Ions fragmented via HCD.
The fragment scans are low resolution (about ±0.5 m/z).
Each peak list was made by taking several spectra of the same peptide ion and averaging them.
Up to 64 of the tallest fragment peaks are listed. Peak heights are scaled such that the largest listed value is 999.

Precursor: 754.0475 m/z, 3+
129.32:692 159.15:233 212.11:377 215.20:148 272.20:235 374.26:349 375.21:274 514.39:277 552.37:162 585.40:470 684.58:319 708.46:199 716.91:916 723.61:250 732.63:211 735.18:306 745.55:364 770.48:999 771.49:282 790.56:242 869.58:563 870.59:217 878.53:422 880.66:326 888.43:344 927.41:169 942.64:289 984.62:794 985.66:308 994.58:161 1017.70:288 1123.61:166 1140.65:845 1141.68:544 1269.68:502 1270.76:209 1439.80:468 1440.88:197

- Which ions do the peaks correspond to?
  770.48 y7, 1140.65 y11, 984.62 y9, 869.58 y8, 1141.68 y11 iso1, 1269.68 y12, 585.40 y5, 1439.80 y14, 878.53 b8, 374.26 b3, 985.66 y9 iso1, 1017.70 y19++, 771.49 y7 iso1, 514.39 y4, 870.59 y8 iso1, 1270.76 y12 iso1, 1440.88 y14 iso1, 1123.61 y11-NH3

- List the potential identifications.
  IIM[Oxidation]QYGVGLEGVDVNAATEHK 99%

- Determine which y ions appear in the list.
  y4, y5, y7, y8, y9, y11, y12, y14 and y19.

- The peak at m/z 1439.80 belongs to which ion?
  At m/z 1439.80: y14, corresponding to the last 14 residues (GLEGVDVNAATEHK), charge 1+.